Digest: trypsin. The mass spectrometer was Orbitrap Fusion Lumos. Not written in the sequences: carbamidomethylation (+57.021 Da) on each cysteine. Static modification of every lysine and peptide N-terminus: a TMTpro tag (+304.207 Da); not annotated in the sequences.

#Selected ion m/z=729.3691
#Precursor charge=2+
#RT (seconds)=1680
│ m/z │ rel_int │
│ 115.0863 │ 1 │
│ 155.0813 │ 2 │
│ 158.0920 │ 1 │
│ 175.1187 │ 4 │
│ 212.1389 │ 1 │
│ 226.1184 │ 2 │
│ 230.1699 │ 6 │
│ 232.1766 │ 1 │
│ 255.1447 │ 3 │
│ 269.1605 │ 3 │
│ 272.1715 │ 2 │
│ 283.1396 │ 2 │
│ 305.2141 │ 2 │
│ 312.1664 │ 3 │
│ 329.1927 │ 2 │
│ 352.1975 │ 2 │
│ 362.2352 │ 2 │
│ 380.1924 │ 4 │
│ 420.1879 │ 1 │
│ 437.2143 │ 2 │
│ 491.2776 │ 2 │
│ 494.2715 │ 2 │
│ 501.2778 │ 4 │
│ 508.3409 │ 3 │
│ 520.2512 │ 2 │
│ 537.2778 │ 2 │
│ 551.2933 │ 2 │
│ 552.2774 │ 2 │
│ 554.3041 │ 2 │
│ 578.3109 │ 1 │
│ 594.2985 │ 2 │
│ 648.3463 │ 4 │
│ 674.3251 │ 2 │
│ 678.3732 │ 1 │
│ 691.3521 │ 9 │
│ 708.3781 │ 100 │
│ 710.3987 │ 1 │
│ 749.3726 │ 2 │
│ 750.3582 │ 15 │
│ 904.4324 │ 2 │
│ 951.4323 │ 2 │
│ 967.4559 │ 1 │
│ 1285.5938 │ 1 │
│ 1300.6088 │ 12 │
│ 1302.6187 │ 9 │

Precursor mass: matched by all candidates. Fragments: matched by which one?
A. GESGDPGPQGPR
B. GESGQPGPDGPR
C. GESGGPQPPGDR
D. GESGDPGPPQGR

Answer: A (GESGDPGPQGPR). Matching b and y ions: 11 for A, 7 for B, 5 for C and 9 for D.

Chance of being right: 99%
Peak assignments:
708.3781	y7
750.3582	b5
691.3521	y7-NH3
380.1924	internal-PGPQ
175.1187	y1
312.1664	y3-NH3
255.1447	y2-NH3
305.2141	intact tag
226.1184	internal-PQ
272.1715	y2
537.2778	y5-NH3
437.2143	internal-PGPQG
329.1927	y3
554.3041	y5
362.2352	b1
155.0813	internal-PG
904.4324	b7
594.2985	y6-NH3
283.1396	internal-GPQ
491.2776	b2
578.3109	b3
967.4559	y10
158.0920	y1-NH3